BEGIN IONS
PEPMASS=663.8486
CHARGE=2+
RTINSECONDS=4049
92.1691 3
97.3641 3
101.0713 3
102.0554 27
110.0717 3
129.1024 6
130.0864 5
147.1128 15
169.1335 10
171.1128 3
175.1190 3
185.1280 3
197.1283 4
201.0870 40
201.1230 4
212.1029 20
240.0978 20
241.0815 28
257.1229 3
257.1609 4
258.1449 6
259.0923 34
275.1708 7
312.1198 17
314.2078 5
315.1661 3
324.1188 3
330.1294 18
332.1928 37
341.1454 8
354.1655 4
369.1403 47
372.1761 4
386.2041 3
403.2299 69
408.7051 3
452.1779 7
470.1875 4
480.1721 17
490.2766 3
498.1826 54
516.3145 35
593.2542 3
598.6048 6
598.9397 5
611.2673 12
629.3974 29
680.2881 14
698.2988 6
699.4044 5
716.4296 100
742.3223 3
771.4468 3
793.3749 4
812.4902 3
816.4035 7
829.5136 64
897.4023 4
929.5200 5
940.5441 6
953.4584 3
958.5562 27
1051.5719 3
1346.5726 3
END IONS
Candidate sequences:
  [-17.0265]-QGAEELSLIAGQK - 0.99
Modified residues: cyclisation to pyroglutamate on the N-terminus; Cleavages seen: 10 of 12; Protein match: Large ribosomal subunit protein uL5 (rplE, A1B039); Residues whose order the peaks leave open: Q1-A3
Annotated peaks: 101.0713 (immonium Q), 102.0554 (immonium E), 129.1024 (y1-H2O), 130.0864 (y1-NH3), 147.1128 (y1), 185.1280 (int IA), 201.0870 (int AE), 201.1230 (int LS), 212.1029 (a3), 240.0978 (b3), 241.0815 (int EE-H2O), 257.1229 (int AGQ), 257.1609 (y2-H2O), 258.1449 (y2-NH3), 259.0923 (int EE), 275.1708 (y2), 312.1198 (int AEE-H2O), 314.2078 (int LSL), 315.1661 (y3-NH3), 330.1294 (int AEE), 332.1928 (y3), 341.1454 (a4), 354.1655 (int EEL-H2O), 369.1403 (b4), 372.1761 (int EEL), 386.2041 (y4-NH3), 403.2299 (y4), 470.1875 (a5), 480.1721 (b5-H2O), 498.1826 (b5), 516.3145 (y5), 593.2542 (b6-H2O), 611.2673 (b6), 629.3974 (y6), 680.2881 (b7-H2O), 698.2988 (b7), 699.4044 (y7-NH3), 716.4296 (y7), 793.3749 (b8-H2O), 812.4902 (y8-NH3), 829.5136 (y8), 940.5441 (y9-H2O), 958.5562 (y9)

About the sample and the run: Organism of origin: Paracoccus denitrificans SD1. Experimental condition: material: cells. The protein sample was treated with trypsin for digestion. The peptide ions were fragmented by HCD; the mass spectrometer was Orbitrap Exploris 480.